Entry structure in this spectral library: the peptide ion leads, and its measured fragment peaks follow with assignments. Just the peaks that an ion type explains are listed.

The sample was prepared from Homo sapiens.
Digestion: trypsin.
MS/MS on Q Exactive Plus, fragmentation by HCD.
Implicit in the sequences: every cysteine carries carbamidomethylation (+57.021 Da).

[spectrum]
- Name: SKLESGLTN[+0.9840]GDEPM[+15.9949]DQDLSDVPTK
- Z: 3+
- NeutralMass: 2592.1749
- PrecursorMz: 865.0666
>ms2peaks
101.071 / 7 [Q immonium]
102.056 / 8 [E immonium]
129.102 / 46 [y1-H2O]
130.086 / 16 [y1-NH3]
147.113 / 32 [y1]
199.109 / 8 [b2-NH3]
216.135 / 9 [b2]
230.151 / 5 [y2-H2O]
248.160 / 30 [y2]
258.146 / 5 [int. SGL]
311.210 / 6 [b3-H2O]
312.156 / 6 [int. DVP]
327.204 / 9 [y3-H2O]
329.220 / 5 [b3]
345.213 / 100 [y3]
360.124 / 12 [int. PM[+15.9949]D]
444.284 / 26 [y4]
458.265 / 6 [b4]
488.184 / 8 [int. PM[+15.9949]DQ]
603.211 / 10 [int. PM[+15.9949]DQD]
646.345 / 19 [y6]
649.324 / 11 [y12-CH4SO(2+)]
681.316 / 32 [y12(2+)]
715.403 / 13 [b7]
759.428 / 17 [y7]
799.431 / 26 [b8-NH3]
874.455 / 18 [y8]
931.478 / 9 [b9]
985.480 / 8 [y9-NH3]
1002.518 / 5 [y9]
1103.524 / 11 [b11]
1117.543 / 15 [y10]
1214.547 / 10 [b12-H2O]
1232.563 / 25 [b12]
1264.567 / 5 [y11]
Confidence: high

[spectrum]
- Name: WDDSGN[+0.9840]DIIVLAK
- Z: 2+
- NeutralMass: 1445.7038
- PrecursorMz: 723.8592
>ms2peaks
129.102 / 23 [y1-H2O]
130.086 / 14 [y1-NH3]
147.113 / 29 [y1]
159.091 / 100 [W immonium]
200.139 / 23 [y2-H2O]
201.123 / 4 [y2-NH3]
218.150 / 28 [y2]
284.196 / 4 [int. VLA]
302.113 / 11 [b2]
326.244 / 5 [int. IIV]
331.234 / 28 [y3]
344.146 / 4 [int. N[+0.9840]DI]
375.115 / 6 [int. DDSG]
401.167 / 4 [int. GN[+0.9840]DI]
417.140 / 4 [b3]
430.301 / 31 [y4]
543.384 / 12 [y5]
656.467 / 11 [y6]
771.496 / 8 [y7]
774.217 / 14 [b7-NH3]
886.519 / 15 [y8]
887.300 / 6 [b8-NH3]
943.546 / 18 [y9]
1030.582 / 16 [y10]
1145.613 / 16 [y11]
1260.613 / 12 [y12]
Confidence: very high